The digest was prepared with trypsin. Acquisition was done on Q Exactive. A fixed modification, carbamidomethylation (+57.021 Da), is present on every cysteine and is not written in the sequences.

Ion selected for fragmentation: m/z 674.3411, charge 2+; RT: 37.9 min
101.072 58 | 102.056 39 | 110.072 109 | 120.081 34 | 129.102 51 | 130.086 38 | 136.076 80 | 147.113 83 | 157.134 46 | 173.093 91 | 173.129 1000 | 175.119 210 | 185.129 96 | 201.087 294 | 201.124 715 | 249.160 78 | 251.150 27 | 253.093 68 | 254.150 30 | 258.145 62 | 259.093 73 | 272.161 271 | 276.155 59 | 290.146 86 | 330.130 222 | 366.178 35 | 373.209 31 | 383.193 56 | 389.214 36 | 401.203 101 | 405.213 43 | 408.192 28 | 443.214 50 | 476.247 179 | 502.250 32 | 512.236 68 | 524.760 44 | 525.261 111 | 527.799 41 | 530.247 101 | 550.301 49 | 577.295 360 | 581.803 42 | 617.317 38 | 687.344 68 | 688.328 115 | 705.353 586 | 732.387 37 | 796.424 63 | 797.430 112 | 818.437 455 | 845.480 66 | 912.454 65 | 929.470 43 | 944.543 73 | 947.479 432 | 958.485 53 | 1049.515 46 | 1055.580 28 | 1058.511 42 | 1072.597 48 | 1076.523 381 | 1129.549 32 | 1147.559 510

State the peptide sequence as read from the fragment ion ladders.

Taking the precursor at m/z 674.3411 with its charge of 2+, we get a neutral mass of 1346.668 Da.

Take water plus a proton (19.018) as the start and read the y series from the C-terminus:
y1 175.119: +156.101 = R
y2 290.146: +115.027 = D
y3 389.214: +99.068 = V
y4 476.247: +87.033 = S
y5 577.295: +101.048 = T
y6 705.353: +128.058 = Q
y7 818.437: +113.084 = L/I
y8 947.479: +129.042 = E
y9 1076.523: +129.044 = E
y10 1147.559: +71.036 = A
Going from the last y ion to the whole peptide (MH+): 200.12 = tentatively L/I + S, or T + V, order unknown

b series, read from the N-terminus, beginning at a proton (1.007):
b2 201.124: +200.117 = tentatively L/I + S, or T + V, order unknown
b3 272.161: +71.037 = A
b4 401.203: +129.042 = E
b5 530.247: +129.044 = E

So far the sequence reads [gap 200.117]AEELQTSVDR, with masses in place of the unread parts. Mass does not tell L from I, so L stands for either.

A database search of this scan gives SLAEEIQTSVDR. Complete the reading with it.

The gap of 200.117 is SL, calculated 200.116.
Whole peptide: calculated 1346.668 Da, measured 1346.668.

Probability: 0.99
Peaks accounted for:
* 101.072 = Imm-Q
* 102.056 = Imm-E
* 157.134 = int LA-CO
* 173.093 = int AE-CO
* 173.129 = a2
* 175.119 = y1
* 185.129 = int LA
* 201.087 = int AE
* 201.124 = b2
* 254.150 = b3-H2O
* 259.093 = int EE
* 272.161 = b3
* 290.146 = y2
* 330.130 = int AEE
* 373.209 = a4
* 383.193 = b4-H2O
* 389.214 = y3
* 401.203 = b4
* 443.214 = int LAEE
* 476.247 = y4
* 502.250 = a5
* 512.236 = b5-H2O
* 530.247 = b5
* 577.295 = y5
* 687.344 = y6-H2O
* 688.328 = y6-NH3
* 705.353 = y6
* 818.437 = y7
* 929.470 = y8-H2O
* 947.479 = y8
* 1076.523 = y9
* 1129.549 = y10-H2O
* 1147.559 = y10